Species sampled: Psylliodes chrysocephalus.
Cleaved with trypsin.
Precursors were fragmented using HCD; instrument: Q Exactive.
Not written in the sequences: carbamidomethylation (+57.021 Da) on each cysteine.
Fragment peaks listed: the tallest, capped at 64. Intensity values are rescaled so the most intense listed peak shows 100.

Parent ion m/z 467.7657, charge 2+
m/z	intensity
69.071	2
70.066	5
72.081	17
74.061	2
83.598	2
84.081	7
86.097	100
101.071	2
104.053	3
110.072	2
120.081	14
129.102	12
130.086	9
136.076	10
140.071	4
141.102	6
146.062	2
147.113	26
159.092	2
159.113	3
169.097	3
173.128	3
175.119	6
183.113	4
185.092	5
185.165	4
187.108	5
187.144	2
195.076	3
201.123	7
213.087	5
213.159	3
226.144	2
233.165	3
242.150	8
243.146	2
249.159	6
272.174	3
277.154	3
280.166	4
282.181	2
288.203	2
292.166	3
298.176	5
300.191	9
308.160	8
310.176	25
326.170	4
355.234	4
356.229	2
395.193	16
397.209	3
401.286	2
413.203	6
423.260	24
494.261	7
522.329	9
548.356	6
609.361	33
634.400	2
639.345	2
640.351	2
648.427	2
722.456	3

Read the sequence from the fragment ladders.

Precursor m/z = 467.7657, charge = 2+, neutral mass = 933.517 Da.

y ladder (C-terminus first), start = water + proton (19.018):
y1 147.113: +128.095 = K
y2 310.176: +163.063 = Y
y3 423.260: +113.084 = L/I
y4 522.329: +99.069 = V
y5 609.361: +87.032 = S
What remains between the final y ion and the whole peptide (MH+)? 325.16 = a gap of unknown composition

The b-ion series, read from the N-terminus, with a start of 1.007 (one proton):
b2 213.087: +212.080 = maybe D + P; order not shown
b3 326.170: +113.083 = L/I
b4 413.203: +87.033 = S

Result: [212.080 Da]LSVLYK, incomplete where a mass is shown. L is written for L/I.

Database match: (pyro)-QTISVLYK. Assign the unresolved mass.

Gap 212.080 -> (pyro)-QT (212.080)
Whole peptide: calculated 933.517 Da, measured 933.517.

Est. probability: 0.99
Peak labels:
86.10  L/I immonium
609.36  y5
147.11  y1
310.18  y2
423.26  y3
72.08  V immonium
395.19  b4-H2O
129.10  y1-H2O
136.08  Y immonium
130.09  y1-NH3
300.19  ISV internal
522.33  y4
308.16  b3-H2O
201.12  IS internal
494.26  b5-H2O
84.08  K-NH3 immonium
413.20  b4
249.16  LY-CO internal
185.09  a2
298.18  a3
213.09  b2
187.11  SV internal
183.11  IS-H2O internal
185.17  VL-CO internal
326.17  b3
169.10  SV-H2O internal
173.13  IS-CO internal
292.17  y2-H2O
277.15  LY internal
213.16  VL internal
159.11  SV-CO internal
195.08  b2-H2O
74.06  T immonium
282.18  ISV-H2O internal
101.07  Q immonium